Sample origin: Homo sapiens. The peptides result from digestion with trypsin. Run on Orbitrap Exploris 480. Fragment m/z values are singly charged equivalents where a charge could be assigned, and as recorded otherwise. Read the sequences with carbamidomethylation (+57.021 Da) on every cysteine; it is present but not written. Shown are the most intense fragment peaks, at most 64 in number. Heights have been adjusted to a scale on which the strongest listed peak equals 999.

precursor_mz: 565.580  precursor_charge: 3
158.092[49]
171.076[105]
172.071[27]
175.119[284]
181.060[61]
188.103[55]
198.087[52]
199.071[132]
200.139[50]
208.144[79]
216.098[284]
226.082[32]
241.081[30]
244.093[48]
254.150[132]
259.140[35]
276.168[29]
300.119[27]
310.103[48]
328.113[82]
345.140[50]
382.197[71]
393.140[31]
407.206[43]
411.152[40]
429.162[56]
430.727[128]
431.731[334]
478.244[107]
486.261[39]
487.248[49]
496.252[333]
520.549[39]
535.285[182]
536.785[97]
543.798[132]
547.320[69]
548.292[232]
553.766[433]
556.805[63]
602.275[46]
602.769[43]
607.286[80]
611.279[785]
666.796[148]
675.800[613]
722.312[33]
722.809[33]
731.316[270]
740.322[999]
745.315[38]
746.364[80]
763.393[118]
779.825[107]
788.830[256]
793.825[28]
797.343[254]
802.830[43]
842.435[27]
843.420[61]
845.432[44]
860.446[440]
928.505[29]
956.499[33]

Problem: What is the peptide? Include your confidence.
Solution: TNEEDDEVREAMTR - very high, 99%

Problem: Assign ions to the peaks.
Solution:
  158.09 y1-NH3
  175.12 y1
  188.10 a2
  198.09 b2-H2O
  199.07 b2-NH3
  216.10 b2
  226.08 internal NE-H2O
  244.09 internal NE
  259.14 y2-NH3
  276.17 y2
  328.11 b3-NH3
  345.14 b3
  382.20 y6++
  407.21 y3
  431.73 y7++
  478.24 y4
  487.25 y8-H2O++
  496.25 y8++
  553.77 y9++
  602.28 y10-H2O++
  602.77 y10-NH3++
  607.29 y5
  611.28 y10++
  666.80 y11-H2O++
  675.80 y11++
  731.32 y12-H2O++
  740.32 y12++
  746.36 y6-NH3
  763.39 y6
  788.83 y13-NH3++
  797.34 y13++
  845.43 y7-NH3

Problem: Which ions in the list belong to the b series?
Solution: b2 and b3.

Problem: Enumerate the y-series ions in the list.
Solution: y1, y2, y3, y4, y5, y6, y7, y8, y9, y10, y11, y12 and y13.

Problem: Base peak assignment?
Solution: m/z 740.322 is y12++: the last 12 residues (EEDDEVREAMTR), charge 2+.

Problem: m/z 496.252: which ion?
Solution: Identity of m/z 496.252: y8++ - the last 8 residues (EVREAMTR), charge 2+.